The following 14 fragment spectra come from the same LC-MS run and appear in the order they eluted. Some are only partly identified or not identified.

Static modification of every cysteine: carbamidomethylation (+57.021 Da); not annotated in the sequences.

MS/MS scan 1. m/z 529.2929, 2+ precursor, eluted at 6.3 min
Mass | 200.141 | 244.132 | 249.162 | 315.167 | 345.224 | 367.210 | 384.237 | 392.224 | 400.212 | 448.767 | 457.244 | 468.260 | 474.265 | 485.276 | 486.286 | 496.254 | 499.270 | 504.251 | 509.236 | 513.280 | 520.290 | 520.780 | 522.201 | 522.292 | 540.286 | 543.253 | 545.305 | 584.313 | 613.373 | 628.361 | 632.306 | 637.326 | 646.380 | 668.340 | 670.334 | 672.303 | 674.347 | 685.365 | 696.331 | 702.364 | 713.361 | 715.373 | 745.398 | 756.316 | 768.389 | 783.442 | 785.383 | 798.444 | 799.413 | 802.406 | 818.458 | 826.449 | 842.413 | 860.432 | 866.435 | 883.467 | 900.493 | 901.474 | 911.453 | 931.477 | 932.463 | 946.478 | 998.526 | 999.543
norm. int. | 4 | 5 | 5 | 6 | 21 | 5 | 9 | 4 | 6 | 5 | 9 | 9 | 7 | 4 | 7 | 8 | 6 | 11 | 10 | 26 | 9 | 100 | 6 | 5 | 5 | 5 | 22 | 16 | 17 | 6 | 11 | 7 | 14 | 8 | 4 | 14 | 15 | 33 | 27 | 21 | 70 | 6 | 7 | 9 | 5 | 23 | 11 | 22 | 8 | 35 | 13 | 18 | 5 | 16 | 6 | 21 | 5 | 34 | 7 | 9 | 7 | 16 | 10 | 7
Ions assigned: 345.224 = y3 | 474.265 = y4 | 545.305 = y5 | 674.347 = y6 | 802.406 = y7 | 901.474 = y8 | 384.237 = b3 | 513.280 = b4 | 584.313 = b5 | 713.361 = b6 | 826.449 = b7 | 883.467 = b8 | 457.244 = y4-17 | 785.383 = y7-17 | 367.210 = b3-17 | 496.254 = b4-17 | 696.331 = b6-17 | 866.435 = b8-17 | 685.365 = a6 | 798.444 = a7 | 520.290 = parent-18^2 | 520.780 = parent-17^2
Proposed sequence: RVQEAEIGR (almost certain)
Calculated monoisotopic mass: 1056.5676 Da
Bond coverage: 8 of 8
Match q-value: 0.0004

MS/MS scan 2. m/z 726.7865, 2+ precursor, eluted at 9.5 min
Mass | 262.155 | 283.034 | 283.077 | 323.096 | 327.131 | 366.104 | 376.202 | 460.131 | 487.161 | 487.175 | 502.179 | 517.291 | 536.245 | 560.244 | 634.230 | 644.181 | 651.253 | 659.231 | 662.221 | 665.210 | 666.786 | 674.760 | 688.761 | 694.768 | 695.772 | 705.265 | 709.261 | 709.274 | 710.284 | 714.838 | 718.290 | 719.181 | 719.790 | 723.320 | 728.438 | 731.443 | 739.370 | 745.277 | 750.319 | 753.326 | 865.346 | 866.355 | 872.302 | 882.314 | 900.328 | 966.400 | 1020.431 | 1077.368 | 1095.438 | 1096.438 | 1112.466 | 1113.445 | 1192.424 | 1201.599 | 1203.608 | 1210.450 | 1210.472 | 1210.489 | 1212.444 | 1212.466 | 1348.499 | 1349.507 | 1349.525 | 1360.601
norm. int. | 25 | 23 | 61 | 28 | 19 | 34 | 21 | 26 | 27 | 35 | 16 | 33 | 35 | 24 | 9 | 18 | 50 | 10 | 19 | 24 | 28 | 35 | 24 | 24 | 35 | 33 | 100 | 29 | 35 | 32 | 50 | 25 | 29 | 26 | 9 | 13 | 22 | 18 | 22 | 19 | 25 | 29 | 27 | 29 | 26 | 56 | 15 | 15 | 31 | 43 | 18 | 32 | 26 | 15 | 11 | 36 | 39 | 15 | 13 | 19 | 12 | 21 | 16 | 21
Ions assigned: 651.253 = y6 | 750.319 = y7 | 865.346 = y8 | 966.400 = y9 | 1095.438 = y10 | 1210.450 = y11 | 487.175 = b4 | 1077.368 = b9 | 634.230 = y6-17 | 1192.424 = y11-18 | 900.328 = b8-17 | 1096.438 = y10 M+1
Proposed sequence: NQDETDVDCGGDK (almost certain)
Calculated monoisotopic mass: 1451.5471 Da
Bond coverage: 7 of 12
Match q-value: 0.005

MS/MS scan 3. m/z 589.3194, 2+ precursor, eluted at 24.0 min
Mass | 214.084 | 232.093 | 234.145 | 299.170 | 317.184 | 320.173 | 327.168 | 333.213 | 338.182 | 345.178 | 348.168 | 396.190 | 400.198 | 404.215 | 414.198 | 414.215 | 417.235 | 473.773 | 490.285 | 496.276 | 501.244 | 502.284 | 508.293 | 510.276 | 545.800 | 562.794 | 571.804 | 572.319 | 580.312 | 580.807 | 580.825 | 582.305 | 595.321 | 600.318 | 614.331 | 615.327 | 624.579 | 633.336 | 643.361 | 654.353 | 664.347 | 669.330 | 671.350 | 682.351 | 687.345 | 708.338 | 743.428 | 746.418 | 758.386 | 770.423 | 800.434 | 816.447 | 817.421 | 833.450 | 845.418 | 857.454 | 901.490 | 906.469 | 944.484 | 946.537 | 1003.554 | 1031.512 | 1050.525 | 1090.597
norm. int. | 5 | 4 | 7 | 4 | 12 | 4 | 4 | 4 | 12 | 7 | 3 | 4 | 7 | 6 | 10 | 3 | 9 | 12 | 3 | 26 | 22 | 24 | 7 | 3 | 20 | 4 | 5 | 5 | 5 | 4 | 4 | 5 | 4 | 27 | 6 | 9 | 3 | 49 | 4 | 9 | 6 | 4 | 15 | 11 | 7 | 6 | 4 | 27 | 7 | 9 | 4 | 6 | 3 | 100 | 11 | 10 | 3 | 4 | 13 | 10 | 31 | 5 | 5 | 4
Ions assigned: 234.145 = y2 | 333.213 = y3 | 496.276 = y4 | 633.336 = y5 | 746.418 = y6 | 833.450 = y7 | 417.235 = y7^2 | 946.537 = y8 | 473.773 = y8^2 | 1003.554 = y9 | 502.284 = y9^2 | 1090.597 = y10 | 545.800 = y10^2 | 232.093 = b3 | 345.178 = b4 | 682.351 = b7 | 845.418 = b8 | 944.484 = b9 | 1031.512 = b10 | 615.327 = y5-18 | 214.084 = b3-18 | 327.168 = b4-18 | 414.198 = b5-18 | 664.347 = b7-18 | 317.184 = a4 | 654.353 = a7 | 817.421 = a8 | 580.312 = parent-18^2 | 580.807 = parent-17^2 | 320.173 = int. SLH-18 | 338.182 = int. SLH | 400.198 = int. HYV | 414.215 = int. LHY | 501.244 = int. SLHY
Proposed sequence: SSGISLHYVSK (almost certain)
Calculated monoisotopic mass: 1176.6139 Da
Bond coverage: 10 of 10
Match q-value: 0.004

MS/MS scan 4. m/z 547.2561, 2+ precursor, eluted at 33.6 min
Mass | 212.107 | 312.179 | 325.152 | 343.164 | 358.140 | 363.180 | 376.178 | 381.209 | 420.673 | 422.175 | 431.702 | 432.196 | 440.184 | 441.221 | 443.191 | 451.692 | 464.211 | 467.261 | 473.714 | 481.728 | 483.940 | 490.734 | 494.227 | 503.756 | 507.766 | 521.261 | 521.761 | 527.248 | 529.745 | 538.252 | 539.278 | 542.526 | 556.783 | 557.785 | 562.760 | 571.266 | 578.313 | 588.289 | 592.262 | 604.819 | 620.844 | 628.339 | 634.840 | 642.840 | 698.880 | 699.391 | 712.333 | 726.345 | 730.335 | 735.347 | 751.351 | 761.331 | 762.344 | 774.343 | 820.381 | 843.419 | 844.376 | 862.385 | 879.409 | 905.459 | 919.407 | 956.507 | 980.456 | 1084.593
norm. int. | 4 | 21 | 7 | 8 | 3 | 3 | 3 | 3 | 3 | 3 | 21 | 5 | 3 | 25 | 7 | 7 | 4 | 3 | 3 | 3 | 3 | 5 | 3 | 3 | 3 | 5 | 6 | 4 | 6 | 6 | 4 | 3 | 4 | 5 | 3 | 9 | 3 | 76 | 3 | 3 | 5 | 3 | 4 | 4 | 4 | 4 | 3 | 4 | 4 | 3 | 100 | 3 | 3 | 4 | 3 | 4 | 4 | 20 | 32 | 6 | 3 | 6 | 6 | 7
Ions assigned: 312.179 = y2 | 441.221 = y3 | 588.289 = y4 | 751.351 = y5 | 376.178 = y5^2 | 879.409 = y6 | 980.456 = y7 | 490.734 = y7^2 | 343.164 = b3 | 919.407 = b7 | 571.266 = y4-17 | 862.385 = y6-17 | 431.702 = y6-17^2 | 481.728 = y7-18^2 | 325.152 = b3-18 | 451.692 = b7-17^2 | 538.252 = parent-18^2 | 422.175 = int. YFE-18 | 440.184 = int. YFE
Proposed sequence: [+42.0106]-ATQYFEHR (almost certain)
Calculated monoisotopic mass: 1092.4989 Da
Bond coverage: 7 of 7
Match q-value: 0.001

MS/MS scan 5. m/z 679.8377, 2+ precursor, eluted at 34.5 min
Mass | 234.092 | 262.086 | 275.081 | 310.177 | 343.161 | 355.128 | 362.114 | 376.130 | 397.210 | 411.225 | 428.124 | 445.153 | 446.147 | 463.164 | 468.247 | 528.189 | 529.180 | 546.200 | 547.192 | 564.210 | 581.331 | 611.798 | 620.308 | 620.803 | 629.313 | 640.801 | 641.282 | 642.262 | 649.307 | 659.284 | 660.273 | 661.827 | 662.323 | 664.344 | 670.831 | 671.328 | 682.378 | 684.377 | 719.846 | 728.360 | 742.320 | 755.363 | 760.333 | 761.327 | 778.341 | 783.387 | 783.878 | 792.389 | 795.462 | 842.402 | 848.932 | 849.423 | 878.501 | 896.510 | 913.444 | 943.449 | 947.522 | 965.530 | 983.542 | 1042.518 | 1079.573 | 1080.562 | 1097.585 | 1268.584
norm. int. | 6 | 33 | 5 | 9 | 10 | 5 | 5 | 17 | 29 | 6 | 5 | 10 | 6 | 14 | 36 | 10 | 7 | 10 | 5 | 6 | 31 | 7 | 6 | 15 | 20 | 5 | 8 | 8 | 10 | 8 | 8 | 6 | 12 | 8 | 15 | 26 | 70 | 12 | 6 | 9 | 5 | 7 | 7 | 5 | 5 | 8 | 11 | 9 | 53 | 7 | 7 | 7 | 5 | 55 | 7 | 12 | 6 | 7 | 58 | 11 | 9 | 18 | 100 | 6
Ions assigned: 310.177 = y2 | 397.210 = y3 | 468.247 = y4 | 581.331 = y5 | 682.378 = y6 | 795.462 = y7 | 896.510 = y8 | 983.542 = y9 | 1097.585 = y10 | 629.313 = y11^2 | 262.086 = b2 | 376.130 = b3 | 463.164 = b4 | 564.210 = b5 | 778.341 = b7 | 878.501 = y8-18 | 965.530 = y9-18 | 1079.573 = y10-18 | 1080.562 = y10-17 | 620.308 = y11-18^2 | 620.803 = y11-17^2 | 445.153 = b4-18 | 546.200 = b5-18 | 659.284 = b6-18 | 660.273 = b6-17 | 760.333 = b7-18 | 234.092 = a2 | 670.831 = parent-18^2 | 671.328 = parent-17^2 | 275.081 = int. CN | 362.114 = int. CNS
Proposed sequence: TCNSTLTLASYK (almost certain)
Calculated monoisotopic mass: 1357.6548 Da
Bond coverage: 10 of 11
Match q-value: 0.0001

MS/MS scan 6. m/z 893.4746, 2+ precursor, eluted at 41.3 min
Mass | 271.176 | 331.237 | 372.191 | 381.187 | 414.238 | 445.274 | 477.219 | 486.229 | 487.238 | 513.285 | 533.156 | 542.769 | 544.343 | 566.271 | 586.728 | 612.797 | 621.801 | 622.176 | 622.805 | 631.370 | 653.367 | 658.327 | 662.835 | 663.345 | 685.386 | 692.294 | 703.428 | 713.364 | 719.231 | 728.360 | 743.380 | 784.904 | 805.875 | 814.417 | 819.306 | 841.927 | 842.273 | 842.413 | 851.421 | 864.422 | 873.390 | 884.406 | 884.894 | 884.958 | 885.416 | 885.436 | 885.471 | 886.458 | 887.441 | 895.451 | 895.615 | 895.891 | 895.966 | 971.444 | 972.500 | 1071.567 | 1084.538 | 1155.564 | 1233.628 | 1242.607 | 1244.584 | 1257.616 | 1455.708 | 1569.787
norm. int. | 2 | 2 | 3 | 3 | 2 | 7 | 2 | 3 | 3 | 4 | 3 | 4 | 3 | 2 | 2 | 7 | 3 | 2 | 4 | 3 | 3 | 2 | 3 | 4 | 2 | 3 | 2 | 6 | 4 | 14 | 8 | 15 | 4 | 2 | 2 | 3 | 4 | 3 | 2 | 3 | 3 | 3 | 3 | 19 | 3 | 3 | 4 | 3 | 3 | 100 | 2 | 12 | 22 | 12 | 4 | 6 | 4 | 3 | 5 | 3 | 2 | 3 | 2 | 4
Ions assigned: 331.237 = y3 | 445.274 = y4 | 544.343 = y5 | 631.370 = y6 | 513.285 = b4 | 713.364 = b6 | 842.413 = b7 | 971.444 = b8 | 486.229 = b8^2 | 1084.538 = b9 | 542.769 = b9^2 | 1155.564 = b10 | 1242.607 = b11 | 621.801 = b11^2 | 1455.708 = b13 | 728.360 = b13^2 | 784.904 = b14^2 | 685.386 = y7-17 | 477.219 = b8-18^2 | 612.797 = b11-18^2 | 662.835 = b12-17^2 | 884.958 = parent-17^2 | 372.191 = int. ASVN | 414.238 = int. SVNL
Proposed sequence: RQVEEAEEIASVNLAK (almost certain)
Calculated monoisotopic mass: 1784.9268 Da
Bond coverage: 10 of 15
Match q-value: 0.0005

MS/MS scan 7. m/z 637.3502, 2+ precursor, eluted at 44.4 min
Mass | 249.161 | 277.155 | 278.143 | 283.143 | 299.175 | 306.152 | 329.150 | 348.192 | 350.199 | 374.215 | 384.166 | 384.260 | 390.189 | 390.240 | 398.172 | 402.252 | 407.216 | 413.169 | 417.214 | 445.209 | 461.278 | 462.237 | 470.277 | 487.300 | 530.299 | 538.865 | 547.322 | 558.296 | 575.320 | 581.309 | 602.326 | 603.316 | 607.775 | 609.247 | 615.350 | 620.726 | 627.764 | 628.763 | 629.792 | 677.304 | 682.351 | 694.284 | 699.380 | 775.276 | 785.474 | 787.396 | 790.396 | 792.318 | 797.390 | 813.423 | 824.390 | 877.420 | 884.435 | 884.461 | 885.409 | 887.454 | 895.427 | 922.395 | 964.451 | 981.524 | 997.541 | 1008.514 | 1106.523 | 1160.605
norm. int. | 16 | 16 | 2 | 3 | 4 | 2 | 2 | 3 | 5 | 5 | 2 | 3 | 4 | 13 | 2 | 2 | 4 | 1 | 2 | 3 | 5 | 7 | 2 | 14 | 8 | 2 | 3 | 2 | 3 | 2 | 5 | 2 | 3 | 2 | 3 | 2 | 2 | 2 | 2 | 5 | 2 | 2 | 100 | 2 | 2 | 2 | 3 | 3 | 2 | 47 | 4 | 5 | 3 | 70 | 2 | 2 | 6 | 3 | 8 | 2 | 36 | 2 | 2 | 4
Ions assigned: 374.215 = y3 | 487.300 = y4 | 602.326 = y5 | 699.380 = y6 | 813.423 = y7 | 407.216 = y7^2 | 884.461 = y8 | 997.541 = y9 | 1160.605 = y10 | 277.155 = b2 | 390.240 = b3 | 461.278 = b4 | 575.320 = b5 | 787.396 = b7 | 470.277 = y4-17 | 682.351 = y6-17 | 558.296 = b5-17 | 249.161 = a2 | 547.322 = a5 | 283.143 = int. ANP | 348.192 = int. YIA | 462.237 = int. YIAN
Proposed sequence: LYIANPDLAQR (almost certain)
Calculated monoisotopic mass: 1272.6826 Da
Bond coverage: 8 of 10
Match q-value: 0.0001

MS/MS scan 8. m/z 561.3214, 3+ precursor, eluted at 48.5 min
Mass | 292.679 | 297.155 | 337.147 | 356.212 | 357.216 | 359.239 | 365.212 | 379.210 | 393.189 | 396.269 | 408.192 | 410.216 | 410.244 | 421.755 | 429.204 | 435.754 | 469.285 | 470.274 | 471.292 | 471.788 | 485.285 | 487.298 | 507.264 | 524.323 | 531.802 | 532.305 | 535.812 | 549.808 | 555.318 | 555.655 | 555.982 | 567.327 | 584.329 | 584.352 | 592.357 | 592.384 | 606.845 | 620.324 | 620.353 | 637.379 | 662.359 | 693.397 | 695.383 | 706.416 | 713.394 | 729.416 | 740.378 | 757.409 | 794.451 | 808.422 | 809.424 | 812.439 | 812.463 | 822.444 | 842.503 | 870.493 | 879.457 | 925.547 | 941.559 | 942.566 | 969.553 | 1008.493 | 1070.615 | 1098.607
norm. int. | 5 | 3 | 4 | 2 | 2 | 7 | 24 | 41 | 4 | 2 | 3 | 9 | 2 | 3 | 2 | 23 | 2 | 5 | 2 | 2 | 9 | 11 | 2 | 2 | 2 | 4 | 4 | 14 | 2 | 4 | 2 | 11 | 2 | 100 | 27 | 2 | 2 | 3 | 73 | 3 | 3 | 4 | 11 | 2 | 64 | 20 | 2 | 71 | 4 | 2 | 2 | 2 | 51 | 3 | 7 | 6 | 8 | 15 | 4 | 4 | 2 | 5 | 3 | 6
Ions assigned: 757.409 = y7 | 379.210 = y7^2 | 870.493 = y8 | 435.754 = y8^2 | 969.553 = y9 | 485.285 = y9^2 | 1098.607 = y10 | 549.808 = y10^2 | 487.298 = b4 | 584.352 = b5 | 713.394 = b6 | 812.463 = b7 | 925.547 = b8 | 429.204 = y4-17 | 740.378 = y7-17 | 469.285 = b4-18 | 695.383 = b6-18 | 794.451 = b7-18 | 555.318 = parent-18^3 | 555.655 = parent-18^3 M+1
Proposed sequence: LPYIPEVLTIPDPSK (about even)

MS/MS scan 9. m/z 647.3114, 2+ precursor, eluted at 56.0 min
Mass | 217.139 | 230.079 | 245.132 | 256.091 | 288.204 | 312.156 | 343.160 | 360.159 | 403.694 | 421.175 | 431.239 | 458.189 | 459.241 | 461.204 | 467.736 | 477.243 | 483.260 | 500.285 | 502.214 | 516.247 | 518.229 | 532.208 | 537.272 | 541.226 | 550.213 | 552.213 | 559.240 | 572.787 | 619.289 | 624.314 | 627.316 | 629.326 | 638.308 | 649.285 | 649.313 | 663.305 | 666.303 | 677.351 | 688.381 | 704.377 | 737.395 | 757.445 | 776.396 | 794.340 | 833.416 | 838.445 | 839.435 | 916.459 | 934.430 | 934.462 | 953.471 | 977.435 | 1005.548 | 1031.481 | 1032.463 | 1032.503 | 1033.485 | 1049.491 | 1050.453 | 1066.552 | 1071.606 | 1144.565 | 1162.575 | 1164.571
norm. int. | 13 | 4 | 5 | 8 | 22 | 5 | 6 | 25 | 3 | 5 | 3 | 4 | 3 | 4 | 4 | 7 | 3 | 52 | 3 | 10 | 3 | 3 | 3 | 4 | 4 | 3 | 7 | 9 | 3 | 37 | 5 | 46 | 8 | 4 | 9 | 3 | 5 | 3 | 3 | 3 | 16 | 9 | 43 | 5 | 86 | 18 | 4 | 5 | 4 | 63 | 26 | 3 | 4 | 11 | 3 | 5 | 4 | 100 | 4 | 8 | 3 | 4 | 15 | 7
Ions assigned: 288.204 = y2 | 500.285 = y4 | 629.326 = y5 | 776.396 = y6 | 833.416 = y7 | 934.462 = y8 | 467.736 = y8^2 | 1049.491 = y9 | 1162.575 = y10 | 245.132 = b2 | 360.159 = b3 | 461.204 = b4 | 518.229 = b5 | 794.340 = b7 | 483.260 = y4-17 | 916.459 = y8-18 | 1031.481 = y9-18 | 1032.463 = y9-17 | 516.247 = y9-18^2 | 1144.565 = y10-18 | 572.787 = y10-18^2 | 217.139 = a2 | 638.308 = parent-18^2 | 421.175 = int. DTGF
Proposed sequence: MLDTGFEPDIR (almost certain)
Calculated monoisotopic mass: 1292.6071 Da
Bond coverage: 8 of 10
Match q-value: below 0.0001

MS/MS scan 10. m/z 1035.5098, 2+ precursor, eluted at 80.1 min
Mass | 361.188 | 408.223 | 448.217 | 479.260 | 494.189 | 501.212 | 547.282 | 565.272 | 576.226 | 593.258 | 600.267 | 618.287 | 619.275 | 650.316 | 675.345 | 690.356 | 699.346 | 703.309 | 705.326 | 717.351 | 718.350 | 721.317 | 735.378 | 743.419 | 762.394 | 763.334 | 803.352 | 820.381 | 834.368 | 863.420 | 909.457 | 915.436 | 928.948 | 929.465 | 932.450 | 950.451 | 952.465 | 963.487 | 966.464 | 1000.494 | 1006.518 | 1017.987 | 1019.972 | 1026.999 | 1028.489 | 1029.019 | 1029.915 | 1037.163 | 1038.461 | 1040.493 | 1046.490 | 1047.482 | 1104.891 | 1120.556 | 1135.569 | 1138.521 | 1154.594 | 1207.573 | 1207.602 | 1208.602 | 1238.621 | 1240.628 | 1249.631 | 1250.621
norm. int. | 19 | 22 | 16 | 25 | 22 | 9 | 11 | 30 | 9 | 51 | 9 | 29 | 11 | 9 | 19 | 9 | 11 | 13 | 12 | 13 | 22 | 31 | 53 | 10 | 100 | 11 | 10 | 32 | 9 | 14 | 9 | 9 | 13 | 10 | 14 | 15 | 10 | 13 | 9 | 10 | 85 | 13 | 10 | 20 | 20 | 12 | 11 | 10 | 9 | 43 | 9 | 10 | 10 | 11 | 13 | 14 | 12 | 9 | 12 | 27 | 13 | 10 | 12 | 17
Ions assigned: 408.223 = y3 | 479.260 = y4 | 762.394 = y6 | 909.457 = y7 | 1006.518 = y8 | 1120.556 = y9 | 1207.602 = y10 | 928.948 = y16^2 | 361.188 = b3 | 448.217 = b4 | 735.378 = b7 | 863.420 = b8 | 950.451 = b9 | 618.287 = b6-18 | 619.275 = b6-17 | 717.351 = b7-18 | 718.350 = b7-17 | 932.450 = b9-18 | 1046.490 = b10-18 | 1047.482 = b10-17 | 1026.999 = parent-17^2
Proposed sequence: VNFSSTVQSNPFPWANFK (almost certain)
Calculated monoisotopic mass: 2069.0007 Da
Bond coverage: 11 of 17
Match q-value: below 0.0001

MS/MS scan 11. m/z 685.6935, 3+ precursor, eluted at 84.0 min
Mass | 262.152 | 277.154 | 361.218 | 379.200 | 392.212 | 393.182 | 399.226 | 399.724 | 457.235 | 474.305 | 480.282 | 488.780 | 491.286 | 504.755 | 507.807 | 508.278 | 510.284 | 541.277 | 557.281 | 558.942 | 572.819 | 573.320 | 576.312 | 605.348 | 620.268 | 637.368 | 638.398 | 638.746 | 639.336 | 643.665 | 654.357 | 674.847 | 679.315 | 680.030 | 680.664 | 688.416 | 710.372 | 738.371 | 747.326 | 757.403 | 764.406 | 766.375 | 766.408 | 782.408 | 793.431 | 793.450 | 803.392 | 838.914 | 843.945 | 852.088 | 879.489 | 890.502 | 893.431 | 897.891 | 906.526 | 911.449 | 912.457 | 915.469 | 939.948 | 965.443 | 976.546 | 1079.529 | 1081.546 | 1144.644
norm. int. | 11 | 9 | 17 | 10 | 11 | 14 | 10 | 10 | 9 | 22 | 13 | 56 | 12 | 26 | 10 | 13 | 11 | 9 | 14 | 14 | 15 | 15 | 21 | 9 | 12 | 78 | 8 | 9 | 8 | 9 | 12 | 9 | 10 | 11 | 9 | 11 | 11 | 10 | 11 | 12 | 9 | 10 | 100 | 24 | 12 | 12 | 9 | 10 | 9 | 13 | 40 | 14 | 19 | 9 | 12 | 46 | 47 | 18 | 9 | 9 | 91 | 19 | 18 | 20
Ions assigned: 262.152 = y2 | 361.218 = y3 | 474.305 = y4 | 637.368 = y5 | 766.408 = y6 | 879.489 = y7 | 976.546 = y8 | 488.780 = y8^2 | 1144.644 = y10 | 572.819 = y10^2 | 277.154 = b2 | 491.286 = b4 | 654.357 = b5 | 782.408 = b6 | 911.449 = b7 | 1079.529 = b9 | 764.406 = b6-18 | 893.431 = b7-18 | 680.030 = parent-17^3 | 508.278 = int. PAPIE | 573.320 = y10^2 M+1 | 912.457 = b7 M+1
Proposed sequence: YLLTYQEPAPIEYIVSR (highly likely)
Calculated monoisotopic mass: 2054.0724 Da
Bond coverage: 12 of 16
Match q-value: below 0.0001

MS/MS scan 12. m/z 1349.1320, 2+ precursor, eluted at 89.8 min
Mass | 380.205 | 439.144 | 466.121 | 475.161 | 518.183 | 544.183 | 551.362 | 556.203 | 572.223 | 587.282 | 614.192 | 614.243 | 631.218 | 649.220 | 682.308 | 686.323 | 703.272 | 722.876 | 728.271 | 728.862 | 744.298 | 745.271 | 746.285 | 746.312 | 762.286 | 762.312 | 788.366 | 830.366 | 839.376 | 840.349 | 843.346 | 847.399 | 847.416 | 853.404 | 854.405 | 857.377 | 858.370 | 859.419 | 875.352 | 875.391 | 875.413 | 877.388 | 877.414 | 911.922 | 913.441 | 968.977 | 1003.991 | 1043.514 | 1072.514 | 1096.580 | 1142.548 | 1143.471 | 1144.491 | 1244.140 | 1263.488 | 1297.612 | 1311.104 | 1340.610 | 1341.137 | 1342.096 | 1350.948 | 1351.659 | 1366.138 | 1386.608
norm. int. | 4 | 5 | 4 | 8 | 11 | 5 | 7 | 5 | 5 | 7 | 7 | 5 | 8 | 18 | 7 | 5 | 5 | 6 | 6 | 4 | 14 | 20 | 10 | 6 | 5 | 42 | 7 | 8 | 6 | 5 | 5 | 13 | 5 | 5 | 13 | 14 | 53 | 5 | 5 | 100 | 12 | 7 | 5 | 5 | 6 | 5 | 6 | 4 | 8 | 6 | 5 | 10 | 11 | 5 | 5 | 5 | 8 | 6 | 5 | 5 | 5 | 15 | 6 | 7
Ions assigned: 682.308 = y5 | 854.405 = y7 | 1143.471 = y9 | 911.922 = y16^2 | 518.183 = b5 | 649.220 = b6 | 762.312 = b7 | 875.391 = b8 | 1142.548 = b11 | 631.218 = b6-18 | 744.298 = b7-18 | 745.271 = b7-17 | 857.377 = b8-18 | 858.370 = b8-17 | 847.399 = a8 | 1340.610 = parent-17^2 | 475.161 = int. NDNM
Proposed sequence: SSNDNMLIPVAGIIEECATDQTYR (highly likely)
Calculated monoisotopic mass: 2696.2422 Da
Bond coverage: 8 of 23
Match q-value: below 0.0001

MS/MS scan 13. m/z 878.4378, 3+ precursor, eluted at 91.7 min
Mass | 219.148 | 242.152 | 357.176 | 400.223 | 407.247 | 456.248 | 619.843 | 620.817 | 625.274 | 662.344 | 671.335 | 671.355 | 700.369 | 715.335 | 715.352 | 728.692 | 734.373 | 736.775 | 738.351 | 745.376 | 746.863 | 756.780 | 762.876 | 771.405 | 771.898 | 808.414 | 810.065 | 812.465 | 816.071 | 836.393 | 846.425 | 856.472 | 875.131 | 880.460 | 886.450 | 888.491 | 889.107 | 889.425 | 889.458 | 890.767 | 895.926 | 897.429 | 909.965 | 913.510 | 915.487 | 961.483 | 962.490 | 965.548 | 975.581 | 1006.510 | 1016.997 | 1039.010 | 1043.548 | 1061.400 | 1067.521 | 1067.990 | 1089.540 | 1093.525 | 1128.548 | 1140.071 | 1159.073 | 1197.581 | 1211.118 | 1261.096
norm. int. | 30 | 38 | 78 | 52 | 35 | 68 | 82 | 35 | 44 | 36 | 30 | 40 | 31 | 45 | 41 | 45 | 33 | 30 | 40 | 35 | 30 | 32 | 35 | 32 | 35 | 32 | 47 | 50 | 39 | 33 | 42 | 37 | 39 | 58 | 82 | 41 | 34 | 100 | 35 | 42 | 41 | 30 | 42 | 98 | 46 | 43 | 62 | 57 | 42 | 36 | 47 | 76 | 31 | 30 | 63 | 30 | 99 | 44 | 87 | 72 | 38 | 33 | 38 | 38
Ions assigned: 671.355 = y13^2 | 771.405 = y15^2 | 1039.010 = y19^2 | 1089.540 = y20^2 | 242.152 = b3 | 357.176 = b4 | 456.248 = b5 | 715.335 = b13^2 | 771.898 = b14^2 | 662.344 = y13-18^2 | 762.876 = b14-18^2
Proposed sequence: LGADVTCVEFLSHIGGVGIDMEVSK (highly likely)
Calculated monoisotopic mass: 2632.2877 Da
Bond coverage: 8 of 24
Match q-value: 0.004

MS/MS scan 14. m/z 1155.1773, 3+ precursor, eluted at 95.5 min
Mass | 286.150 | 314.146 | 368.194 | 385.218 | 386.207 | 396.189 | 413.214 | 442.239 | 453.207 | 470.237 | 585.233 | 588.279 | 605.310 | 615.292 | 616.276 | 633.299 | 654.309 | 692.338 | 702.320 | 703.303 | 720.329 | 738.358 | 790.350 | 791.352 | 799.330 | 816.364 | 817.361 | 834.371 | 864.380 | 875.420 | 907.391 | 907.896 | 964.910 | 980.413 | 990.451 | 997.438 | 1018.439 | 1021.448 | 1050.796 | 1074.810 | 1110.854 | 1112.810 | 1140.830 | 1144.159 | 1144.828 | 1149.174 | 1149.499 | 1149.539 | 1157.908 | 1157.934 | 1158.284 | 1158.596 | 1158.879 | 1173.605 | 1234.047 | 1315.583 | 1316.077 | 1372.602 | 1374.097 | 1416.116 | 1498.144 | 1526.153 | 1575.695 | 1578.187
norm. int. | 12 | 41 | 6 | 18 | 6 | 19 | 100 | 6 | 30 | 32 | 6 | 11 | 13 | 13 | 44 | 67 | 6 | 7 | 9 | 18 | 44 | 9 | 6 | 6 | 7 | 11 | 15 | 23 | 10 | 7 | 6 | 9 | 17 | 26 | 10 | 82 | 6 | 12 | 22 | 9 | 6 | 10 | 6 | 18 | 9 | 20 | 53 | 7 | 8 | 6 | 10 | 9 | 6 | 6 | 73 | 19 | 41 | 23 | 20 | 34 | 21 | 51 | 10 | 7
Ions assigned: 738.358 = y6 | 875.420 = y7 | 990.451 = y8 | 907.391 = y15^2 | 964.910 = y16^2 | 1021.448 = y17^2 | 1234.047 = y21^2 | 1315.583 = y22^2 | 1372.602 = y23^2 | 1416.116 = y24^2 | 1526.153 = y26^2 | 1575.695 = y27^2 | 314.146 = b4 | 413.214 = b5 | 470.237 = b6 | 633.299 = b7 | 720.329 = b8 | 834.371 = b9 | 997.438 = b10 | 396.189 = b5-17 | 453.207 = b6-17 | 615.292 = b7-18 | 616.276 = b7-17 | 702.320 = b8-18 | 703.303 = b8-17 | 816.364 = b9-18 | 980.413 = b10-17 | 286.150 = a4 | 385.218 = a5 | 442.239 = a6 | 692.338 = a8 | 1149.174 = parent-18^3 | 1149.499 = parent-17^3 | 654.309 = int. PDNVID | 907.896 = y15^2 M+1 | 1316.077 = y22^2 M+1
Proposed sequence: GANAVGYSNYPDNVIDAFCQM[+15.9949]AVDHGMDIFR (highly likely)
Calculated monoisotopic mass: 3462.5067 Da
Bond coverage: 13 of 30
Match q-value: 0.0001

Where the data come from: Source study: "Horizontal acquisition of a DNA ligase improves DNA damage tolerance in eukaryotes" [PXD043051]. The sample analysed here came from Adineta vaga. Soluble protein extraction by Dounce lysis, dialysis, FASP tryptic digestion, nanoUHPLC (C18 25 cm) on timsTOF Pro (Bruker) nanoLC-MS/MS. The sample: material: whole animal soluble protein extract. Proteins were cut into peptides with trypsin. Note that the instrument was timsTOF Pro.